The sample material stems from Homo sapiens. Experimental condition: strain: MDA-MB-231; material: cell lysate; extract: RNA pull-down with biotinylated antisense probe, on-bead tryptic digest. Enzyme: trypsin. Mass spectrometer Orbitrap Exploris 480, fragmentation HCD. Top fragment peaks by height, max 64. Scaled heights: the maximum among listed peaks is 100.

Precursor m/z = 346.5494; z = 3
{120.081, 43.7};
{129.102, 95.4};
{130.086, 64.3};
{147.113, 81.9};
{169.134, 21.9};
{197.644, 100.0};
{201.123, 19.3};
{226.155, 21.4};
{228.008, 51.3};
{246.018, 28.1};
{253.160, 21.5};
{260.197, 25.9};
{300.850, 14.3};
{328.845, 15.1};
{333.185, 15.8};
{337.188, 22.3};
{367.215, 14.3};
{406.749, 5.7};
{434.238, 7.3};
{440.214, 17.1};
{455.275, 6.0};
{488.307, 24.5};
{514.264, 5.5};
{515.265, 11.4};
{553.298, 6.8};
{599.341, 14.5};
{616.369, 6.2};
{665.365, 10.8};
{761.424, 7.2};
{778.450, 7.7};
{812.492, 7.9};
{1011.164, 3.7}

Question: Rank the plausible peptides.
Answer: PKPVQDLIK
Confidence in the match: 0.99

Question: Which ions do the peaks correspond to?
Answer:
| m/z | ion |
|---|---|
| 129.102 | y1-H2O |
| 130.086 | y1-NH3 |
| 147.113 | y1 |
| 226.155 | b2 |
| 260.197 | y2 |
| 333.185 | b6 2+ |
| 406.749 | y7 2+ |
| 440.214 | internal-PVQD |
| 488.307 | y4 |
| 553.298 | internal-PVQDL |
| 599.341 | y5-NH3 |
| 616.369 | y5 |
| 665.365 | b6 |
| 761.424 | b7-NH3 |
| 778.450 | b7 |
| 812.492 | y7 |